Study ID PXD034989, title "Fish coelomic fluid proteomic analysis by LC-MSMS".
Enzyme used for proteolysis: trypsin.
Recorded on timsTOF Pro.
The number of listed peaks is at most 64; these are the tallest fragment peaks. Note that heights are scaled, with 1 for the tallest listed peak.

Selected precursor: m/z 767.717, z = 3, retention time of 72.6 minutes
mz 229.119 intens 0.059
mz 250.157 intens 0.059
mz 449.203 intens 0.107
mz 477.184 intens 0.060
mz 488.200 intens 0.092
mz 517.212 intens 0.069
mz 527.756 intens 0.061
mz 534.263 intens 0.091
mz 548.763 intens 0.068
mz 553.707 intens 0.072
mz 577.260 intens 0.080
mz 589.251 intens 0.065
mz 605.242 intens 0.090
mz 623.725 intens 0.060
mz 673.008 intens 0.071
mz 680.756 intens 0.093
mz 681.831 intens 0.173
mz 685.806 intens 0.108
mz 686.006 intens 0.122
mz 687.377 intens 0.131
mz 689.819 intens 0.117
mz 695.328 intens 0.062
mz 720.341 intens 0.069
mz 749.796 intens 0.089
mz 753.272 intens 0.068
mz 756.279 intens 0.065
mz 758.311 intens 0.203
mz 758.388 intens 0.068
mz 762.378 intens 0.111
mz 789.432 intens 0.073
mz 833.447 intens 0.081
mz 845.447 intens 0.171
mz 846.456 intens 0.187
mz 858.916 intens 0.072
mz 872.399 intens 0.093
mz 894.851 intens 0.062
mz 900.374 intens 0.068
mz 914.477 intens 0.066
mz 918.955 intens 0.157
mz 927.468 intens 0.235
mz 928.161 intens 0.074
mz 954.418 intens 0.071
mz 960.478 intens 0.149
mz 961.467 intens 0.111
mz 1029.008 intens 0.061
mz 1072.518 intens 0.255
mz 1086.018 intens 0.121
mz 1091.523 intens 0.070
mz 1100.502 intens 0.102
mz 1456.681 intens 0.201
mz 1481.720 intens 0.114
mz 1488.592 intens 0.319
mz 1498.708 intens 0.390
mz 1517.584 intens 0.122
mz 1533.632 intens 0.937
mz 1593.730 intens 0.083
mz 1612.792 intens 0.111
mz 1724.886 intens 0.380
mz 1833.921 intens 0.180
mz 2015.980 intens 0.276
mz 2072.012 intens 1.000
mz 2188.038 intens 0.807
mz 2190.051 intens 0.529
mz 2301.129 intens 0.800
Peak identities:
  687.377 y5
  845.447 y7 +GT
  960.478 y8 +D
  1498.708 y12
  1724.886 y14 +LI
  2015.980 y16 +YQ
  2188.038 y18 +DG
  229.119 b2 +LD
  449.203 b4 +GY
  577.260 b5 +Q
  1100.502 b9
  1456.681 b12 +LQD
  1086.018 y18-NH3++
  720.341 b12-NH3++
  1072.518 a9
  2301.129 p
Top hit: LDGYQLIHC[Carbamidomethyl]LQDGTWEKPK (prob. 99%)
Monoisotopic mass: 2300.1260 Da; Bond coverage: 10 of 18; Precursor neutral mass: 2300.129 Da